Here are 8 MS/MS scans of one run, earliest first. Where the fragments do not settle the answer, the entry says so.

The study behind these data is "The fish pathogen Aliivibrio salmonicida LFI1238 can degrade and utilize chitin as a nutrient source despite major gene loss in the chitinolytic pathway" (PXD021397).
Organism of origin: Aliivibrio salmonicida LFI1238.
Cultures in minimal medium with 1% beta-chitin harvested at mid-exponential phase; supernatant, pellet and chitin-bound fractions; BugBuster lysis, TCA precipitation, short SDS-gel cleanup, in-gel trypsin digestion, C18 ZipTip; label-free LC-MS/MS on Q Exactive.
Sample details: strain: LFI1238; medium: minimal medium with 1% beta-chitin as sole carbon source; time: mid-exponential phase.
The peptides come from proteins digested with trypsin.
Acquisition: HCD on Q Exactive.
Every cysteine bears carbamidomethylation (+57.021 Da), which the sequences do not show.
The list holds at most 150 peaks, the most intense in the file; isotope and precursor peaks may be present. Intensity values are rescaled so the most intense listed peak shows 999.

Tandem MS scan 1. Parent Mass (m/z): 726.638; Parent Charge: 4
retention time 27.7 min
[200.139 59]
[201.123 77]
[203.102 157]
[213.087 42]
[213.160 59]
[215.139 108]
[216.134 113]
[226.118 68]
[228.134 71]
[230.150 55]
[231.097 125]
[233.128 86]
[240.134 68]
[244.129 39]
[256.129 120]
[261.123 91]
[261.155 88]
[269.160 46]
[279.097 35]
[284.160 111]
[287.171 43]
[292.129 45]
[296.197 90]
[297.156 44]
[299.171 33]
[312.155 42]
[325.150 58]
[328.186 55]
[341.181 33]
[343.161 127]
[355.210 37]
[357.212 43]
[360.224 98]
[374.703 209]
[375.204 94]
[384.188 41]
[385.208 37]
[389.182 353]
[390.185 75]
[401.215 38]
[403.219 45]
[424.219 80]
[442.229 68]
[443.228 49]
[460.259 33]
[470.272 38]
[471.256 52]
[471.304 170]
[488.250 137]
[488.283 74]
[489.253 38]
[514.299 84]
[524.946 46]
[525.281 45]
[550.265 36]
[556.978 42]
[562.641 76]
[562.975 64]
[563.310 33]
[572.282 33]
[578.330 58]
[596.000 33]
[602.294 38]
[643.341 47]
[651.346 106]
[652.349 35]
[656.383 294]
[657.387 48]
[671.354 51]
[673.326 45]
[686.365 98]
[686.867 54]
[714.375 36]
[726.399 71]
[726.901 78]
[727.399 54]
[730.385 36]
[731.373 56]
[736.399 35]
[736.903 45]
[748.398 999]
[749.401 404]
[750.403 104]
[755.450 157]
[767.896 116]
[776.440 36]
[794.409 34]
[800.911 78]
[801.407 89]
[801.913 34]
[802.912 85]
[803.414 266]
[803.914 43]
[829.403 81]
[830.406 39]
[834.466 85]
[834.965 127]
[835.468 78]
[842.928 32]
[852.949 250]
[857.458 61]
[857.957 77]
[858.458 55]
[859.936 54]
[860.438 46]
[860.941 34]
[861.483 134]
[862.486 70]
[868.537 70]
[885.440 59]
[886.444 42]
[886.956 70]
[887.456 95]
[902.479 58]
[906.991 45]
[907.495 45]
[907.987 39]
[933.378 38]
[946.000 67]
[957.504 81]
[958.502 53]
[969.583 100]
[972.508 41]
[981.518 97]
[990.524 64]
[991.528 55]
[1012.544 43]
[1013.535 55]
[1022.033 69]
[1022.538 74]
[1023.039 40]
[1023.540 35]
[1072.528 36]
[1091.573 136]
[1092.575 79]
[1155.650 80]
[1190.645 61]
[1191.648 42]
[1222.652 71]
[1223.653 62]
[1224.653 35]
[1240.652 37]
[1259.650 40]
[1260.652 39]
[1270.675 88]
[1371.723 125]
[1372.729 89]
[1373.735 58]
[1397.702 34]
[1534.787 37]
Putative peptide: not identified

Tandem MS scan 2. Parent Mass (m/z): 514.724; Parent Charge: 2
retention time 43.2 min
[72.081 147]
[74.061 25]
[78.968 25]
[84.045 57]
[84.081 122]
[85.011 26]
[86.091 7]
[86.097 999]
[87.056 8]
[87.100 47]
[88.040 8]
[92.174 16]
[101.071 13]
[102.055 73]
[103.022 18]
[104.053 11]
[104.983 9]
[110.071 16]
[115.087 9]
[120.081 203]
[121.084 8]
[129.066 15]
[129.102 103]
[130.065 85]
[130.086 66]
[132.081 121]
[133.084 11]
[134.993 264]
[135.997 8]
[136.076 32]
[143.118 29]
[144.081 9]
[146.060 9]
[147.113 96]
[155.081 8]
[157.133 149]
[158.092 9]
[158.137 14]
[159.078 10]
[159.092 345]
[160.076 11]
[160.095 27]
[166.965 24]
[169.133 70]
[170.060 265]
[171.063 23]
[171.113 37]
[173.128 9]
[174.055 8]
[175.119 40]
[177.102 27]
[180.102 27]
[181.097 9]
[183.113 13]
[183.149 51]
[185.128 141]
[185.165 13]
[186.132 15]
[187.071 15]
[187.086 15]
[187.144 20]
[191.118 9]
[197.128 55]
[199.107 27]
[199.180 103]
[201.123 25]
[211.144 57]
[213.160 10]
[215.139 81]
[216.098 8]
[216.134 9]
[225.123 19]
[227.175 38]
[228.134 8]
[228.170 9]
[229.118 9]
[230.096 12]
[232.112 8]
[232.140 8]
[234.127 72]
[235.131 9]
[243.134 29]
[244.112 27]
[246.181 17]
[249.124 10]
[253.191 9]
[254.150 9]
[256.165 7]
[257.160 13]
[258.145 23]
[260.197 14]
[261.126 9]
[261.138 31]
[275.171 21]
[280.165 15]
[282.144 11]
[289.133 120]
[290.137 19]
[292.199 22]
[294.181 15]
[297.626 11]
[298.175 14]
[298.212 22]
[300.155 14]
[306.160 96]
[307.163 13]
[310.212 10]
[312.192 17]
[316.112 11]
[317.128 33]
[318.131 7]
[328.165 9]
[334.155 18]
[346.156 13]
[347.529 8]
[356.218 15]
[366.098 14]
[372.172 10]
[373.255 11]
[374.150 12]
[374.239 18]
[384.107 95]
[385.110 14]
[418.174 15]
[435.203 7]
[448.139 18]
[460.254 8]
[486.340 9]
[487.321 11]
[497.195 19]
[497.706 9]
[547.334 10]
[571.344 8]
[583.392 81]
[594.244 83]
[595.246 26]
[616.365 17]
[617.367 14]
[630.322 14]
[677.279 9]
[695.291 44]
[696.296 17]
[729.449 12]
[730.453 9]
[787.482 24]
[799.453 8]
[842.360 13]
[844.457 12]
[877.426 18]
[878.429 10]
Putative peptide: no peptide assigned
Part of the spectrum fits: IALLELVQK/2 at m/z 513.83, with 147.113 = y1, 185.128 = b2, 275.171 = y2, 298.212 = b3, 374.239 = y3, 487.321 = y4, 616.365 = y5, 729.449 = y6

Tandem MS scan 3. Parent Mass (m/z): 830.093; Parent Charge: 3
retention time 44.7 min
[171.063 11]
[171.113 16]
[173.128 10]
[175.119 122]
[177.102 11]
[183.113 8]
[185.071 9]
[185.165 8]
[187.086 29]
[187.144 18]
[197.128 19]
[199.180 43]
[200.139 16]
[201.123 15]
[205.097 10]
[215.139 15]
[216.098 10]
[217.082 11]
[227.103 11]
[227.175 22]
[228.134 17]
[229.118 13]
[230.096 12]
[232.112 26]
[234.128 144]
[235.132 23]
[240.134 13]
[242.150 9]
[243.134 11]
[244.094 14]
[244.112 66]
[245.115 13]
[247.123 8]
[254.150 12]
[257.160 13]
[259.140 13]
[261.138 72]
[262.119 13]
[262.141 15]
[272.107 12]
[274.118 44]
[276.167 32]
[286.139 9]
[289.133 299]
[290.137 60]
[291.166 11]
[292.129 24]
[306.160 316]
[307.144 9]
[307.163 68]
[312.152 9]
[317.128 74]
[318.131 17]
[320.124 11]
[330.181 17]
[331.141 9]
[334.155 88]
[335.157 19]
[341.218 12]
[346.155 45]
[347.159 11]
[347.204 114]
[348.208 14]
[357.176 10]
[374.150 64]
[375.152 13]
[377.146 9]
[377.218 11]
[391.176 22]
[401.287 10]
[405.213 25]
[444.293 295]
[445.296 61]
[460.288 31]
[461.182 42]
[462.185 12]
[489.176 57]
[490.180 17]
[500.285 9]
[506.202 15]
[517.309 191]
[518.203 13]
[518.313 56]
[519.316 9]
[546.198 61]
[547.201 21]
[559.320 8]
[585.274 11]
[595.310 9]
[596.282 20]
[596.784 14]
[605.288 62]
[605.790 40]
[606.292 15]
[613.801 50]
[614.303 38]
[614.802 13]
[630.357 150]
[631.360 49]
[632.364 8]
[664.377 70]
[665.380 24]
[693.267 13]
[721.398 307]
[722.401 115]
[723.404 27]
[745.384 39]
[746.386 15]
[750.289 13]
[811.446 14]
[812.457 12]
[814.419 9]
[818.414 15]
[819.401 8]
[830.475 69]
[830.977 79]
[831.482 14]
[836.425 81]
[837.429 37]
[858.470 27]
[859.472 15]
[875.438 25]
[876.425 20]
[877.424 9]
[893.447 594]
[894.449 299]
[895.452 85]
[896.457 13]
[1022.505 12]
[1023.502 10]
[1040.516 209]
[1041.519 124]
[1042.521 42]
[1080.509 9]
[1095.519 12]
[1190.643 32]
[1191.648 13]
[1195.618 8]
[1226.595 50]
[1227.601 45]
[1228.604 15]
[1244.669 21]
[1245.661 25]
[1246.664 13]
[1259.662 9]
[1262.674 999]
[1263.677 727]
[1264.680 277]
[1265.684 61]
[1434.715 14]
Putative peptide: none found

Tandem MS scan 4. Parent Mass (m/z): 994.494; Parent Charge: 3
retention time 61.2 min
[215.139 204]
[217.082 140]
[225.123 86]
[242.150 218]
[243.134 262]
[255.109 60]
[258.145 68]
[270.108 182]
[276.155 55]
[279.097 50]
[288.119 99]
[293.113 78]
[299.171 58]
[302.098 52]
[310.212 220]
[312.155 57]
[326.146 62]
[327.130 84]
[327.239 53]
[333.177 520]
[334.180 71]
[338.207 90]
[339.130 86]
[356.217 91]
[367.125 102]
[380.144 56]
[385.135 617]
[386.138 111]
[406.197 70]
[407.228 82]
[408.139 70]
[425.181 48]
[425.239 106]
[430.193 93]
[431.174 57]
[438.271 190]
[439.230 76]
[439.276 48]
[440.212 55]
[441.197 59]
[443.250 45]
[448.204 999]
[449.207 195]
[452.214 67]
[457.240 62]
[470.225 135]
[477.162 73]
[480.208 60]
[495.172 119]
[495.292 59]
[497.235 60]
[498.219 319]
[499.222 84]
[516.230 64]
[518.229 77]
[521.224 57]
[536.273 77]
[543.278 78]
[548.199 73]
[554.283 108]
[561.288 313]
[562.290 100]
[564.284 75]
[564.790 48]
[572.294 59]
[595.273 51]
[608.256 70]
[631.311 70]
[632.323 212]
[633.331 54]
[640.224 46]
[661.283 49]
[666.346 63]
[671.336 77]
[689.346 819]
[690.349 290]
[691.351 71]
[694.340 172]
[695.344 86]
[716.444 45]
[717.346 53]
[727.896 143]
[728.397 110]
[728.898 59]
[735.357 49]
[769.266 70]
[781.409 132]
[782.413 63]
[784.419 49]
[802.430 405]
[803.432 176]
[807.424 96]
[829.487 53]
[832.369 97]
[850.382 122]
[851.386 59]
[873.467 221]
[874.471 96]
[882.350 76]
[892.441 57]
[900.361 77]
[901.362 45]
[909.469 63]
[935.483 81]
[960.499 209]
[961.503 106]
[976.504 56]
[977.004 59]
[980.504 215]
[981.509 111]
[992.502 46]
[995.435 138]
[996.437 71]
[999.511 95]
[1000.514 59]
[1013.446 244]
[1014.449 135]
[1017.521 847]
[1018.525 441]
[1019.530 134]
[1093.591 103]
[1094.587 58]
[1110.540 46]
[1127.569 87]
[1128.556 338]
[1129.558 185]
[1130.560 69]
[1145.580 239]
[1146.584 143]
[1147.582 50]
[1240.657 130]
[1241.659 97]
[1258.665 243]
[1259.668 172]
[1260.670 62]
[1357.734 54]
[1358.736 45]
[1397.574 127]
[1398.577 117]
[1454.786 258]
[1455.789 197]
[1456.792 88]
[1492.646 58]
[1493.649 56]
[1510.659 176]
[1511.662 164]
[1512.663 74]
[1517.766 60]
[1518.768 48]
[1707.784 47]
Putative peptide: none found

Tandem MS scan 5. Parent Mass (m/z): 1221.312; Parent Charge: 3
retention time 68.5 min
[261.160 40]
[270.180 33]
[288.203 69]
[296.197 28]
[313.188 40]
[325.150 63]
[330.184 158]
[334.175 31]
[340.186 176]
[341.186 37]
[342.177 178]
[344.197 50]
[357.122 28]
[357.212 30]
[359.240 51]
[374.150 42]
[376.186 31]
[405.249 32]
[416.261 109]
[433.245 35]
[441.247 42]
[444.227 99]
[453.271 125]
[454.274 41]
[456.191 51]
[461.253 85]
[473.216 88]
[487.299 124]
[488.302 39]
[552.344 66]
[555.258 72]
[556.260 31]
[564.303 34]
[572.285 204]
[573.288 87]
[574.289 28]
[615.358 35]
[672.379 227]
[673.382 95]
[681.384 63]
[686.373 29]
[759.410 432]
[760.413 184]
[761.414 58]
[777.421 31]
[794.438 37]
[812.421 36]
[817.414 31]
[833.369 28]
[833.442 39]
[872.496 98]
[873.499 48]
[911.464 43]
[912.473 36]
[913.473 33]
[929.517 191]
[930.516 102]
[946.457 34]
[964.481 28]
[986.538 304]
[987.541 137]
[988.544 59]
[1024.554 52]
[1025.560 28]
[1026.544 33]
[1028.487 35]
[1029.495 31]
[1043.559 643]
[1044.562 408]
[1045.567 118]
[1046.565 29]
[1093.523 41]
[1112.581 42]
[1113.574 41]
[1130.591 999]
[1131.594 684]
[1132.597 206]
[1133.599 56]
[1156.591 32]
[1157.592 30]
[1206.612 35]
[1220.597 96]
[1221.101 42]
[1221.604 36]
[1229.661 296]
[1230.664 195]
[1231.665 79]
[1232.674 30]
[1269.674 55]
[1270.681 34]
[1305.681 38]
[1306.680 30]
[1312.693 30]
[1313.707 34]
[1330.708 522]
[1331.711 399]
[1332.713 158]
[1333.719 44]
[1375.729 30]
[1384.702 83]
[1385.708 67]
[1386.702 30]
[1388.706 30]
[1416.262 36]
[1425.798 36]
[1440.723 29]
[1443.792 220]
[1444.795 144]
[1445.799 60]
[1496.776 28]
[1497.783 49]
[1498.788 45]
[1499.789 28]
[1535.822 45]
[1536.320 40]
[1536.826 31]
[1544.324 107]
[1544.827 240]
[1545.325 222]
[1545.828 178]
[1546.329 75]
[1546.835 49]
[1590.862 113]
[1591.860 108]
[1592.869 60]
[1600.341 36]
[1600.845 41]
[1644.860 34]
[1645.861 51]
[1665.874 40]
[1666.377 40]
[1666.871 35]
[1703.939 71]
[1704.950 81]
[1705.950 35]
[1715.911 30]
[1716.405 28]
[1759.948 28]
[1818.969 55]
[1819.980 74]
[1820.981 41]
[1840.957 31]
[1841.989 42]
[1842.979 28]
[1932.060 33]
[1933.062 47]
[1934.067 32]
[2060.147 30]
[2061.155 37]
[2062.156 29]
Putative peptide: no peptide assigned

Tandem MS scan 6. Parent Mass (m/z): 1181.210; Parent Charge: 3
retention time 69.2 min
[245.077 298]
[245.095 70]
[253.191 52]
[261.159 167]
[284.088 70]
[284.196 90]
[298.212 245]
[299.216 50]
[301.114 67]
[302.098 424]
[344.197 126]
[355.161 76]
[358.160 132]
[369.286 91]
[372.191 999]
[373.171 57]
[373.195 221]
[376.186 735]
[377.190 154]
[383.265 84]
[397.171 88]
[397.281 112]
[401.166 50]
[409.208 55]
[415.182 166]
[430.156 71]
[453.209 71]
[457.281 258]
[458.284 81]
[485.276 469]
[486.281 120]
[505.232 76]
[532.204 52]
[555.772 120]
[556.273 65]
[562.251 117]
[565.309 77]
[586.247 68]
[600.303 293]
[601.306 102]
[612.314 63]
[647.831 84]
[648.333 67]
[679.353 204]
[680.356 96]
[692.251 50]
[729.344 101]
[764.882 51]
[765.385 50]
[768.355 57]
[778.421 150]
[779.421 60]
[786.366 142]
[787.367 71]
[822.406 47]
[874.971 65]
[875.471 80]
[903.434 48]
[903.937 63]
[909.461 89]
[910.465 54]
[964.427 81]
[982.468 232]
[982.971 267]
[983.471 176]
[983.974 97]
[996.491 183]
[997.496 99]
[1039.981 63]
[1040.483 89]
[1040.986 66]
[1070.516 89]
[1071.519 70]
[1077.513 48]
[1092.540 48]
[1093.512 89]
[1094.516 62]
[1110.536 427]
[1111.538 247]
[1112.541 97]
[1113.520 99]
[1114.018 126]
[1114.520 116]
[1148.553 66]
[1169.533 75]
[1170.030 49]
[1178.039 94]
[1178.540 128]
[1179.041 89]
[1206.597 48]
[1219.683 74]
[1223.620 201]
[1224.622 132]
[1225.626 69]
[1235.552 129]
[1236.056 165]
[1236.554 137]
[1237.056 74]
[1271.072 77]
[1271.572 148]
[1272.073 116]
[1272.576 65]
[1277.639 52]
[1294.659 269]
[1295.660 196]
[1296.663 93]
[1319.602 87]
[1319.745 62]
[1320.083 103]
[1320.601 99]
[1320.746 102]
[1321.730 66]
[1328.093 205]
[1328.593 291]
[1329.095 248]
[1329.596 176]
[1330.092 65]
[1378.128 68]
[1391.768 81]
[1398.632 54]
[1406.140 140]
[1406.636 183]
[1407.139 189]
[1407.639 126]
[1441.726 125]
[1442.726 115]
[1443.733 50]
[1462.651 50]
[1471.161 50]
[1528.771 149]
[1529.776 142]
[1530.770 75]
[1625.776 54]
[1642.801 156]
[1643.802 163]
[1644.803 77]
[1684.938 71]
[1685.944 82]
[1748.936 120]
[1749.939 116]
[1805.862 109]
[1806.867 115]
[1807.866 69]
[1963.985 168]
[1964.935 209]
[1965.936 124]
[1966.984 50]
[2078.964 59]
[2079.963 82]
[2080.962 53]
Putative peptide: unassigned

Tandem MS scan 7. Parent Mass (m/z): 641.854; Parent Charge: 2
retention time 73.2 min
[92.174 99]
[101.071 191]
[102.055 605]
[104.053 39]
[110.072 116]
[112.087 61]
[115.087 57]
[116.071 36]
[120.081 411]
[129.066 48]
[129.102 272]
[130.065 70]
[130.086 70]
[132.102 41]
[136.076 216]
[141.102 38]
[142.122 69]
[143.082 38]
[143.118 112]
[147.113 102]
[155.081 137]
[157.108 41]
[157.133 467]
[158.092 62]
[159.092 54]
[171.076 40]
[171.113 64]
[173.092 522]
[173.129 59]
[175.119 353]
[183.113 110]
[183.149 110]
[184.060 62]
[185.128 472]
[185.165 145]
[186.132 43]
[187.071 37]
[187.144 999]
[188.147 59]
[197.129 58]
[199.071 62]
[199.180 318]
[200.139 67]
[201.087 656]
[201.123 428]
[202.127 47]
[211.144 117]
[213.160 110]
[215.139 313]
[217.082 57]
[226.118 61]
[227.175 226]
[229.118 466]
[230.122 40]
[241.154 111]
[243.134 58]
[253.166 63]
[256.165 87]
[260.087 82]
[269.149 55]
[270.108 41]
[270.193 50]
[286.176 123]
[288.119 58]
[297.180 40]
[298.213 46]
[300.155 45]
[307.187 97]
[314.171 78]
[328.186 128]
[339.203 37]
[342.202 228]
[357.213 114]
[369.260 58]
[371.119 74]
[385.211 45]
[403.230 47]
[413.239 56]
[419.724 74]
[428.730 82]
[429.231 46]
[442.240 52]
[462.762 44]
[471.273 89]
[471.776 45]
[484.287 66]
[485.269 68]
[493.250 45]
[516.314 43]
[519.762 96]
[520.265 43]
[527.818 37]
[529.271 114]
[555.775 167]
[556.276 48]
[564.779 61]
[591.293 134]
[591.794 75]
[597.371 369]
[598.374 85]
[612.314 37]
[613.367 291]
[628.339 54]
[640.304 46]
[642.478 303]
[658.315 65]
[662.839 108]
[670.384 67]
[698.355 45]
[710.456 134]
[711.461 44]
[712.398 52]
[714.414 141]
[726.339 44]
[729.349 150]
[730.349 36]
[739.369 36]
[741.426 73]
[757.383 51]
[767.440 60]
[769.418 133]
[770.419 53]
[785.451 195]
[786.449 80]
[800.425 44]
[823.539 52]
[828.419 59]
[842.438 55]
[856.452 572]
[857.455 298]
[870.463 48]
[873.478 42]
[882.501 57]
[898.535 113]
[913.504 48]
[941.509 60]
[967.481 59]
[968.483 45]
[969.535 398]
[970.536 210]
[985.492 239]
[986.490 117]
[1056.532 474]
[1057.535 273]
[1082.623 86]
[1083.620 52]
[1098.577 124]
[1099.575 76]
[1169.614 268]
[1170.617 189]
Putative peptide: none found
Part of the spectrum fits: TIAAIEAGDKEAATAALAIATPLLDR/4 at m/z 642.36, with 175.119 = y1, 215.139 = b2, 286.176 = b3, 357.213 = b4, 403.230 = y3, 516.314 = y4, 613.367 = y5, 714.414 = y6, 785.451 = y7, 898.535 = y8

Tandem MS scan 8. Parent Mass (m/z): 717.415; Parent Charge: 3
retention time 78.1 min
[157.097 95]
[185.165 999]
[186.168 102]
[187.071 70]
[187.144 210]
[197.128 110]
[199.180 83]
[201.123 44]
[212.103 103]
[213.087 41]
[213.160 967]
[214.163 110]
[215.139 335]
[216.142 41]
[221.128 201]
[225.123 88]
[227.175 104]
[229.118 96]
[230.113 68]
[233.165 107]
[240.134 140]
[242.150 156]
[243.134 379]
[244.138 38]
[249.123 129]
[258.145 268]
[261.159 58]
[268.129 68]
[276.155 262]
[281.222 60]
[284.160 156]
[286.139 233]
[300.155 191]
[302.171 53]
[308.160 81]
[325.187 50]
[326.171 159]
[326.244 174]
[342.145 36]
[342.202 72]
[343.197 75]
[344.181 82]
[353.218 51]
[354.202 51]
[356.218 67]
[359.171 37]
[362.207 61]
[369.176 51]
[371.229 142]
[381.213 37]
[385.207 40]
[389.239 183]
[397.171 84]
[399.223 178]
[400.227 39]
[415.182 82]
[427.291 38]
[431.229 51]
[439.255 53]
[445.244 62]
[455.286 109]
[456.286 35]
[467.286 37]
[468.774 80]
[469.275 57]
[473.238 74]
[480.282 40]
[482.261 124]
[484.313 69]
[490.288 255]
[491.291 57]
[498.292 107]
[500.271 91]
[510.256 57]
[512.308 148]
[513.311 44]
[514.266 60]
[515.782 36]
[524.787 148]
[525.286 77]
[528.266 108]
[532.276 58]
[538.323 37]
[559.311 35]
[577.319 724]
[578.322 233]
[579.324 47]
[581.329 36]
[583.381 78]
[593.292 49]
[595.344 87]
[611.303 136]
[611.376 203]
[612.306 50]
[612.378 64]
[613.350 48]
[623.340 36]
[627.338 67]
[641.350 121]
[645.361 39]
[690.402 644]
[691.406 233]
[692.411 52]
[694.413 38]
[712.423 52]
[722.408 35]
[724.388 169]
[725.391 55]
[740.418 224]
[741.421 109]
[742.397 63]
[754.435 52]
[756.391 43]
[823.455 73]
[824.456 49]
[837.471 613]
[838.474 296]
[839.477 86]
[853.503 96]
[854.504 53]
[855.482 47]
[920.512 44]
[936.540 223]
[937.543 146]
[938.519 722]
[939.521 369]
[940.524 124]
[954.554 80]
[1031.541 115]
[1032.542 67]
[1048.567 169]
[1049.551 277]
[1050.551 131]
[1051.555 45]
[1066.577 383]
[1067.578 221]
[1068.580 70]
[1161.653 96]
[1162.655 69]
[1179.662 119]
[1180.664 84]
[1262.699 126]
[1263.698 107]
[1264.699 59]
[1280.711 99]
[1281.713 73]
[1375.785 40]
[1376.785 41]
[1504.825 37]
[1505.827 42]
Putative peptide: none found